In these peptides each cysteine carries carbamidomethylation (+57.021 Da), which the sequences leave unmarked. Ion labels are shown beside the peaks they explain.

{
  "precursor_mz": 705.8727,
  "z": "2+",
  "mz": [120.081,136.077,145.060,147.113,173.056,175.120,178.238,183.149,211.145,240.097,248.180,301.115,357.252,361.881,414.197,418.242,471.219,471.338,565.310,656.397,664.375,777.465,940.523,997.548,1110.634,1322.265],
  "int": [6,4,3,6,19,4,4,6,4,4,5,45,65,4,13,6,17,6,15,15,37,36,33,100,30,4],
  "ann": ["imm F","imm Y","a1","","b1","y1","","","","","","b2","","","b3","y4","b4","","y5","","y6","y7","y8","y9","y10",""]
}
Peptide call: [Carbamyl]-EQLGYIVFSGVR - fairly high
Modifications: carbamylation on the N-terminus
Monoisotopic mass: 1409.7303 Da
Matched intensity: 75%
Bond coverage: 9 of 11
Species: Trichoplusia ni

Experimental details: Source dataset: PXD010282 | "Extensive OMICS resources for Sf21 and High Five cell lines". Organisms in this study: Spodoptera frugiperda and Trichoplusia ni. Conditions of this sample: strain: High Five; material: cells; extract: tryptic peptides, high pH reversed-phase prefractionated; method: MaxQuant Andromeda peak list, HCD FTMS. The proteins had been digested by trypsin. Peaks come from MaxQuant's processed lists, in which most multiply charged fragments are given as 1+.